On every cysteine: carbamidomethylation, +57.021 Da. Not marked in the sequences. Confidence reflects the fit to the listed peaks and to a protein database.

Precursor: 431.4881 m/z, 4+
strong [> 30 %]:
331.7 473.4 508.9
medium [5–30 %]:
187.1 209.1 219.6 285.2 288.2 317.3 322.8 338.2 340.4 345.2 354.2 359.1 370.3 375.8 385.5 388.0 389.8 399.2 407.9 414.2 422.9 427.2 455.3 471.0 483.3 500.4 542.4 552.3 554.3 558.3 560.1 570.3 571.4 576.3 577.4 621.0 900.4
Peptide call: GQPMVHGALSVALSSIR
Chance of being right: 75%
Observed mass: 1721.923 Da
Peaks accounted for: {"y2+": 288.2, "b7++": 354.2, "b8++": 389.8, "y8-H2O++": 407.9, "b4+": 414.2, "precursor-H2O++++": 427.2, "y9++": 473.4, "y10++": 508.9, "y5-NH3+": 558.3}

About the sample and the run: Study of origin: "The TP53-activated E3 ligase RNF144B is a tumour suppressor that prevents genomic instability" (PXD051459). The sample derives from Mus musculus. Sample details: material: oncogene-expressing (E1A, HRas G12V) mouse embryonic fibroblasts; genotype: Rnf144b knockdown (shRNA); medium: DMEM with 10% FBS. Peptides were produced with trypsin as the protease. Data were collected with HCD fragmentation on Orbitrap Eclipse. Fragment m/z values are accurate only to about 0.5.